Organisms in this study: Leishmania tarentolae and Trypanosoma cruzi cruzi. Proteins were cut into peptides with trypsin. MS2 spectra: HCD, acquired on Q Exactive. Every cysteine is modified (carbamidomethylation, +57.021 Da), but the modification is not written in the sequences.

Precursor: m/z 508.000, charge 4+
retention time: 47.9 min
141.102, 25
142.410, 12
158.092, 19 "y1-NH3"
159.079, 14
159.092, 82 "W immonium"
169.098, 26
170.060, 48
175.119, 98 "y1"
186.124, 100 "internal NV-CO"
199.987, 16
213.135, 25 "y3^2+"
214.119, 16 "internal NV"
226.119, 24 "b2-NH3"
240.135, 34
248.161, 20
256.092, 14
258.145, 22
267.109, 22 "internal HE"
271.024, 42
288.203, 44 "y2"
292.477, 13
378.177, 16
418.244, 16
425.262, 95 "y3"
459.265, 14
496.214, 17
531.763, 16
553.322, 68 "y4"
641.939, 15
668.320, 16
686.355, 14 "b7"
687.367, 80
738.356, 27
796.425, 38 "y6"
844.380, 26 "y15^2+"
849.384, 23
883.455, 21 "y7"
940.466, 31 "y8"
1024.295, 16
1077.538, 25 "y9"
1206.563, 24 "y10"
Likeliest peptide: KNVDSAAHEHGSGWQHLR 0.99
Molecular formula: C86H129N31O27
Monoisotopic mass: 2027.9674 Da
Cleavages seen: 11 of 17
Neutral mass: 2027.971 Da
Order taken from the database: K1-V3, D4-A7, G13-W14